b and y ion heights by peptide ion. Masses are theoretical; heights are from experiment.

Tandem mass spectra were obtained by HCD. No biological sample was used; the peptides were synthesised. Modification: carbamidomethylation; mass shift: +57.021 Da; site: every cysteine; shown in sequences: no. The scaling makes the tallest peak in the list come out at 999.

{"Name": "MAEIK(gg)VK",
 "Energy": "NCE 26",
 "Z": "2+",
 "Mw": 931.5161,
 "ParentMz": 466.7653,
 "mz_array": [801.483,730.446,687.349,601.403,488.319,445.212,332.127,246.181,203.085,147.113],
 "intensity_array": [929,999,30,470,400,30,240,80,480,370],
 "assignment": ["y6","y5","b5","y4","y3","b4","b3","y2","b2","y1"]}

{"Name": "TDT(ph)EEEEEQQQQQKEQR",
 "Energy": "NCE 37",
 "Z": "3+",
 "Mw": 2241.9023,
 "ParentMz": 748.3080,
 "mz_array": [1072.549,944.491,923.414,858.893,816.432,794.372,729.850,688.374,665.329,600.808,560.315,432.220,303.178,175.119],
 "intensity_array": [629,949,190,390,999,619,450,779,370,260,809,699,869,400],
 "assignment": ["y8","y7","y14 2+","y13 2+","y6","y12 2+","y11 2+","y5","y10 2+","y9 2+","y4","y3","y2","y1"]}

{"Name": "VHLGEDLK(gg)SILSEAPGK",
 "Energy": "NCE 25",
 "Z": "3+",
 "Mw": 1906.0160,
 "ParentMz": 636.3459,
 "mz_array": [1006.532,901.499,835.952,814.467,803.925,779.410,768.407,764.394,703.886,701.383,660.370,651.310,628.864,603.828,588.299,572.322,547.285,536.283,503.769,501.267,372.224,350.219,301.187,237.135,147.113],
 "intensity_array": [130,949,420,300,240,230,130,400,120,999,290,210,120,360,819,190,260,60,470,170,220,150,569,519,50],
 "assignment": ["b8","y9","y15 2+","y8","b14 2+","y14 2+","b13 2+","b7","b12 2+","y7","b11 2+","b6","y11 2+","b10 2+","y6","y10 2+","b9 2+","b5","b8 2+","y5","y4","b3","y3","b2","y1"]}

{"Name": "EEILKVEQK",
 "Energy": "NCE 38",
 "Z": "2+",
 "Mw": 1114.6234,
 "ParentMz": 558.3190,
 "mz_array": [857.545,744.461,712.424,631.377,613.356,503.282,485.266,404.214,372.734,372.177,275.171,259.092,147.113],
 "intensity_array": [170,559,60,629,60,519,110,250,50,220,210,999,250],
 "assignment": ["y7","y6","b6","y5","b5","y4","b8 2+","y3","y6 2+","b3","y2","b2","y1"]}

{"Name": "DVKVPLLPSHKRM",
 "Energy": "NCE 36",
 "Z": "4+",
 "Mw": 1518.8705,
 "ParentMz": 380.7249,
 "mz_array": [868.482,755.398,658.345,652.403,571.313,539.813,539.319,491.287,442.266,434.745,434.254,378.203,360.211,343.198,329.676,306.159,286.160,270.163,252.471,215.103],
 "intensity_array": [20,200,220,90,130,50,100,30,440,230,160,999,50,90,190,50,230,10,30,20],
 "assignment": ["y7","y6","y5","b6","y4","y9 2+","b5","y8 2+","b4","y7 2+","y3","y6 2+","y9 3+","b3","y5 2+","y2","y4 2+","b5 2+","y6 3+","b2"]}

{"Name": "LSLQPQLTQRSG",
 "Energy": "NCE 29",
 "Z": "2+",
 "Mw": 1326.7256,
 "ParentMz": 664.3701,
 "mz_array": [1214.649,1127.617,1014.533,886.474,789.421,661.363,548.279,507.770,447.231,443.741,442.266,319.172,314.207,201.123],
 "intensity_array": [10,20,70,999,30,50,70,20,30,160,90,20,30,90],
 "assignment": ["y11","y10","y9","y8","y7","y6","y5","y9 2+","y4","y8 2+","b4","y3","b3","b2"]}

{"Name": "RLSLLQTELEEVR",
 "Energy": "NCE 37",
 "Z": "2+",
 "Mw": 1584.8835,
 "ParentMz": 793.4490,
 "mz_array": [1429.790,1411.779,1316.706,1312.711,1229.674,1183.668,1116.589,1054.625,1003.505,941.541,875.447,812.499,774.399,711.451,645.357,583.393,470.309,406.753,403.230,357.224,274.187,270.192,175.119],
 "intensity_array": [200,90,290,549,100,280,200,80,190,470,130,60,60,180,220,140,80,40,190,30,999,50,689],
 "assignment": ["y12","b12","y11","b11","y10","b10","y9","b9","y8","b8","y7","b7","y6","b6","y5","b5","b4","b7 2+","y3","b3","y2","b2","y1"]}

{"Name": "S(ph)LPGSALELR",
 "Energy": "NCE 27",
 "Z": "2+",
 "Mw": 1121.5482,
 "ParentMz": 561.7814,
 "mz_array": [842.473,745.420,688.399,601.367,530.330,421.740,417.246,288.203,281.090,175.119],
 "intensity_array": [230,100,40,20,30,999,10,30,10,10],
 "assignment": ["y8","y7","y6","y5","y4","y8 2+","y3","y2","b2","y1"]}

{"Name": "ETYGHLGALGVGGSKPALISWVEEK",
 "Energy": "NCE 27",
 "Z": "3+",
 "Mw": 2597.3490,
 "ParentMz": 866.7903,
 "mz_array": [1299.633,1212.601,1184.637,1171.636,1155.579,1103.105,1098.558,1097.586,1074.583,1048.052,1006.065,1003.546,999.489,955.013,949.523,942.468,890.462,829.384,828.951,800.441,777.378,750.906,701.325,650.369,588.241,586.322,504.266,405.198,276.155,147.113],
 "intensity_array": [200,133,67,999,67,133,266,67,133,67,466,67,133,67,466,133,200,133,133,67,200,133,200,67,266,133,67,133,200,133],
 "assignment": ["b14","b13","y23 2+","y10","b12","y22 2+","b11","b22 2+","y9","b21 2+","y20 2+","y8","b10","b20 2+","y19 2+","b9","y7","b8","y16 2+","y15 2+","y6","y14 2+","b6","y11 2+","b5","y10 2+","y4","y3","y2","y1"]}

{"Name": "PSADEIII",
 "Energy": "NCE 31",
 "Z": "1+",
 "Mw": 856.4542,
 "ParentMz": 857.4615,
 "mz_array": [726.367,613.283,500.199,371.156,256.129,185.092],
 "intensity_array": [140,779,999,519,80,90],
 "assignment": ["b7","b6","b5","b4","b3","b2"]}